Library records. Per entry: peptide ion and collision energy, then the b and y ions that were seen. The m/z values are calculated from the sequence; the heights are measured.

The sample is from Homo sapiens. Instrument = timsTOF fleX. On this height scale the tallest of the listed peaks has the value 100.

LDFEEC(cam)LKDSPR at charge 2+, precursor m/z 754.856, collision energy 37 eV
359.204 51 y3
376.187 43 b3
474.231 54 y4
505.229 72 b4
602.326 55 y5
634.272 67 b5
715.410 64 y6
794.303 46 b6
875.440 60 y7
907.387 40 b7
1004.483 100 y8
1035.482 37 b8
1133.526 30 y9
1150.509 40 b9
1280.594 19 y10
1334.593 36 b11

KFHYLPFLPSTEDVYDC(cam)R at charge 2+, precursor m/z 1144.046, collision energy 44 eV
335.150 34 y2
413.230 50 b3
576.293 100 b4
689.377 79 b5
1046.582 50 b8
1144.458 87 y9

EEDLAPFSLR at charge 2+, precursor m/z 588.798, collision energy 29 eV
259.092 34 b2
288.203 17 y2
374.119 30 b3
375.235 34 y3
487.203 38 b4
522.303 19 y4
558.241 14 b5
619.356 100 y5
690.393 68 y6
803.477 75 y7
918.504 50 y8
1047.547 15 y9

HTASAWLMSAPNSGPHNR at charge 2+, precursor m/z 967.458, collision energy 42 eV
289.162 49 y2
468.220 100 b5
523.274 51 y4
580.295 51 y5
654.299 54 b6
767.383 43 b7
781.370 19 y7
878.423 70 y8
898.424 51 b8
949.460 24 y9
1036.492 66 y10
1056.493 32 b10
1167.532 51 y11
1280.616 35 y12

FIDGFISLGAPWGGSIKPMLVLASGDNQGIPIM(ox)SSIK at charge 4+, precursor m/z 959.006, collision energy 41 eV
376.187 57 b3
396.220 57 y7 2+
434.261 25 y4
580.277 44 b5
581.296 43 y5
602.324 43 y11 2+
693.361 24 b6
694.380 23 y6
731.864 61 y14 2+
767.383 53 y15 2+
780.393 30 b7
791.433 100 y7
823.925 43 y16 2+
893.477 14 b8
904.517 52 y8
922.491 26 b18 2+
950.498 24 b9
961.539 53 y9
1021.535 50 b10
1094.087 32 b21 2+
1150.629 30 b22 2+
1186.148 41 b23 2+
1208.153 35 y23 2+
1229.664 37 b24 2+
1258.175 38 b25 2+
1265.174 28 y25 2+
1372.709 19 b27 2+
1375.689 19 y13
1406.740 67 y27 2+
1462.721 23 y14